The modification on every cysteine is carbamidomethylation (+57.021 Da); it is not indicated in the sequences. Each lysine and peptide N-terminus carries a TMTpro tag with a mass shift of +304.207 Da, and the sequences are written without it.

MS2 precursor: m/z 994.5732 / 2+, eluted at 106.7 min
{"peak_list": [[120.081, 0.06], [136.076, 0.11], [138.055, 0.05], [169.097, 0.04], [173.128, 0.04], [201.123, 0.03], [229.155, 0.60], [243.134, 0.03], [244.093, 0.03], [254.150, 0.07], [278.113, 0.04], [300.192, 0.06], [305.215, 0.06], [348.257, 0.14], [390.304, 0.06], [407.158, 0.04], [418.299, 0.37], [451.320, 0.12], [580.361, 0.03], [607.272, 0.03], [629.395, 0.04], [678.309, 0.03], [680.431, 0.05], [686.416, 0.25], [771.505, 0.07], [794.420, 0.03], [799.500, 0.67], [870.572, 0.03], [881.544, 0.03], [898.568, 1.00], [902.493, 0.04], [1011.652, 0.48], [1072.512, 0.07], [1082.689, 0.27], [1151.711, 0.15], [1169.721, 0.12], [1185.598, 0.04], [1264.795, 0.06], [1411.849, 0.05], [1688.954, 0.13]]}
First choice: LPNGLVIASLENYAPL [99%]
Mods: only the fixed ones
Molecular formula: C86[13C]7H151N19[15N]2O26
Calculated mass: 1987.1315 Da
Matched intensity: 86%
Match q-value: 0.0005
Taxon: Rattus norvegicus
Neutral mass: 1987.132 Da
Order not fixed by the main ion series: P2-N3, L10-E11, N12-Y13, P15-L16
Ion assignments:
* 136.076 = immonium Y
* 169.097 = internal-AP
* 173.128 = internal-SL-28
* 201.123 = internal-SL
* 229.155 = y2
* 243.134 = internal-LE
* 244.093 = internal-EN
* 278.113 = internal-NY
* 300.192 = y3
* 305.215 = intact tag
* 390.304 = a1
* 407.158 = internal-ENY
* 418.299 = b1
* 629.395 = b3
* 686.416 = b4
* 771.505 = a5
* 799.500 = b5
* 870.572 = a6
* 881.544 = b6-17
* 898.568 = b6
* 1011.652 = b7
* 1082.689 = b8
* 1151.711 = b9-18
* 1169.721 = b9
* 1264.795 = b10-18
* 1411.849 = b11
* 1688.954 = b13

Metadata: The material is from Rattus norvegicus. Sample conditions: material: hippocampus; time: young adult (8 weeks old at start); tmt mix: ethanol gavage and water gavage rats; fraction: 11. Proteins were cut into peptides with trypsin. Acquisition was done on Q Exactive HF.